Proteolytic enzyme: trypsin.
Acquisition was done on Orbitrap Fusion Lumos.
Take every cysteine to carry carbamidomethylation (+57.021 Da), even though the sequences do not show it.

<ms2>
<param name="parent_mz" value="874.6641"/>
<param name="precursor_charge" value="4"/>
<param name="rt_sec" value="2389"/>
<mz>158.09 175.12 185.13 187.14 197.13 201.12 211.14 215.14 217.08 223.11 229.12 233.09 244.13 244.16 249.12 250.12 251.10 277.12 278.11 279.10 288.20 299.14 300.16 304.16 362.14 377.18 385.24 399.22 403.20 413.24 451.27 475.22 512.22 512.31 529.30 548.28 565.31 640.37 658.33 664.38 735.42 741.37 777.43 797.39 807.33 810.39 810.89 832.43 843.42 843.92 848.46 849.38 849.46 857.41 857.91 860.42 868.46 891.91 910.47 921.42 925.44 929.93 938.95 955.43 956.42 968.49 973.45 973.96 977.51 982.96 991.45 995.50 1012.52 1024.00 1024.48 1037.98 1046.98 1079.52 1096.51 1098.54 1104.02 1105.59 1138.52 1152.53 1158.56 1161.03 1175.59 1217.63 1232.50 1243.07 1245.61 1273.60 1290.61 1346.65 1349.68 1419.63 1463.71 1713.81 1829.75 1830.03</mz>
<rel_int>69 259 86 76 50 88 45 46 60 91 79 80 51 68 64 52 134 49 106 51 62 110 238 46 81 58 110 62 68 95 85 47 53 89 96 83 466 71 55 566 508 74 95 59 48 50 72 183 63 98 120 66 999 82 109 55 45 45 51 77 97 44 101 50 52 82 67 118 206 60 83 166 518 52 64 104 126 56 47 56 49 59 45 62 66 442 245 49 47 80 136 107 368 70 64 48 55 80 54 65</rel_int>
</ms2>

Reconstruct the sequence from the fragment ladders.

In neutral form, the 4+ precursor at m/z 874.6641 has a mass of 3494.627 Da.

We read the y series from the C-terminus, starting from water plus a proton (19.018):
y1 175.12: +156.10 = R
y2 288.20: +113.08 = L/I
y3 451.27: +163.07 = Y
y4 565.31: +114.04 = N
y5 664.38: +99.07 = V
y6 735.42: +71.04 = A
y7 849.46: +114.04 = N
y8 1012.52: +163.06 = Y
y9 1175.59: +163.07 = Y
y10 1290.61: +115.02 = D
Interval from the last y ion to the full peptide (MH+): 2205.02 = a stretch that the mass alone does not identify

b series | from N-terminus | start H+ (1.007):
b2 185.13: +184.12 = possibly A + L/I
b3 300.16: +115.03 = D
b4 413.24: +113.08 = L/I
b5 512.31: +99.07 = V
b6 640.37: +128.06 = Q
b7 777.43: +137.06 = H
b8 848.46: +71.03 = A
b9 977.51: +129.05 = E
b? 1349.68: +372.17 = a gap consistent with W + W
b? 1463.71: +114.03 = N
b? 1713.81: +250.10 = possibly S + Y

Given the precursor mass, the b ion at 1713.81 and the y ion at 1290.61 break bonds that are 492.22 apart: a stretch that the mass alone does not identify

These steps get as far as [184.12 Da]DLVQHAE[372.17 Da]N[250.10 Da][492.22 Da]DYYNAVNYLR, leaving the gaps open. L is written for L/I.

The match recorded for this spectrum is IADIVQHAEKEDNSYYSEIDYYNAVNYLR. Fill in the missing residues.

184.12 = IA (calculated 184.121)
372.17 = KED (calculated 372.164)
250.10 = SY (calculated 250.095)
492.22 = YSEI (calculated 492.222)
Calculated mass 3494.627 Da; observed 3494.627 Da.

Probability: 99%
Peaks accounted for: y1-NH3 (158.09), y1 (175.12), b2 (185.13), internal DI-CO (201.12), internal SE (217.08), internal SY-CO (223.11), internal DI (229.12), internal SY-H2O (233.09), internal YN-CO (250.12), internal SY (251.10), internal YN (278.11), internal DY (279.10), y2 (288.20), b3 (300.16), internal VNY (377.18), a4 (385.24), internal ADIV (399.22), b4 (413.24), y3 (451.27), internal YYNA (512.22), b5 (512.31), y4-NH3 (548.28), y4 (565.31), b6 (640.37), y5 (664.38), y6 (735.42), b7 (777.43), y13^2 (810.39), y13^2 13C (810.89), y7-NH3 (832.43), b8 (848.46), y7 (849.46), b15^2 (857.41), b15^2 13C (857.91), y14^2 (891.91), b16-H2O^2 (929.93), b16^2 (938.95), y15^2 (973.45), y15^2 13C (973.96), b9 (977.51), y8-NH3 (995.50), y8 (1012.52), b18-H2O^2 (1037.98), b18^2 (1046.98), b20-NH3^2 (1152.53), y9-NH3 (1158.56), b20^2 (1161.03), y9 (1175.59), y10-NH3 (1273.60), y10 (1290.61), b12 (1349.68), y23-H2O^2 (1419.63), b13 (1463.71), b15 (1713.81)